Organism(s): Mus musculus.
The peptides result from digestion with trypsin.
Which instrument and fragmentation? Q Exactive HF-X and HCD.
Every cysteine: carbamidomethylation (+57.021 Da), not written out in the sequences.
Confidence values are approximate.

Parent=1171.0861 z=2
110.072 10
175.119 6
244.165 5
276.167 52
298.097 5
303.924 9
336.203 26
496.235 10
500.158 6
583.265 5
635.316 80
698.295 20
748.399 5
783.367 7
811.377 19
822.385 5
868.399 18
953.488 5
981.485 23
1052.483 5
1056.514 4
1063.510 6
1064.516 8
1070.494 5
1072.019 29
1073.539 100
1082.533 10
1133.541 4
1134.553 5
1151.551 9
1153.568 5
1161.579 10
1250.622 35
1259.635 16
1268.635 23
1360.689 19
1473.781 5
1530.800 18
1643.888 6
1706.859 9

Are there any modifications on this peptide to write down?
No modifications to list.

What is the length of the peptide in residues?
It contains 21 residues.

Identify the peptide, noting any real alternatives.
1. VVHCSDLGLTSVPNNIPFDTR (confidence 99%)

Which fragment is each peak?
110.072: imm. H, 175.119: y1, 276.167: y2, 298.097: internal HC, 336.203: b3, 496.235: b4, 500.158: internal HCSD, 583.265: b5, 635.316: y5, 698.295: b6, 748.399: y6, 811.377: b7, 868.399: b8, 953.488: a9, 981.485: b9, 1056.514: y9-NH3, 1063.510: y19-NH3++, 1064.516: b10-H2O, 1072.019: y19++, 1073.539: y9, 1082.533: b10, 1151.551: b11-H2O, 1250.622: b12-H2O, 1259.635: y11, 1268.635: b12, 1360.689: y12, 1473.781: y13, 1530.800: y14, 1643.888: y15, 1706.859: b16

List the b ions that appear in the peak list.
b3, b4, b5, b6, b7, b8, b9, b10, b12 and b16.